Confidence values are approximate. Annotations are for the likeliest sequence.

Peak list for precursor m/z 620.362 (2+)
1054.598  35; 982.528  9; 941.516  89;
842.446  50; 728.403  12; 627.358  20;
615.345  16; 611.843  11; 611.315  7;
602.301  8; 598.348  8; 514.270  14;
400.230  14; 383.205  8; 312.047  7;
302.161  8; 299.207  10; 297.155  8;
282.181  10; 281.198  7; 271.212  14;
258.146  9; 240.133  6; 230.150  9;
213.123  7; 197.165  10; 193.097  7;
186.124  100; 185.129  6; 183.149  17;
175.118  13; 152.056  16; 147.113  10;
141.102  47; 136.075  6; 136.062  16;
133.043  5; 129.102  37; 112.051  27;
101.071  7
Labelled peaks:
y_1 +R: 175.12
y_4 +PGA: 400.23
y_5 +N: 514.27
y_6 +I: 627.36
y_7 +T: 728.40
y_8 +N: 842.45
y_9 +V: 941.52
y_10 +L: 1054.60
b_1 +(+57.02)-K: 186.12
b_2 +L: 299.21
y_4-NH3: 383.21
b_2-H2O: 281.20
b_2-NH3: 282.18
a_2: 271.21
prec-NH3++: 611.84
Top candidate: (+57.02)-KLVNTINPGAR (confidence 80%); else K(+57.02)LVNTINPGAR (confidence 10%)
The doubt is over which residue is modified.
Source protein: Regulator of nonsense transcripts 1 (UPF1, Q92900)
Location: 929-939
Taxon: Homo sapiens
Observed mass: 1238.709 Da

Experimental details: Sample from Homo sapiens. Conditions of this sample: material: CD4+ T helper cells (TH0 culture); treatment: UV crosslinking; extract: oligo-dT RNA interactome capture eluate, RNase treated. Enzyme: trypsin. Mass spectrometer Q Exactive HF, fragmentation HCD.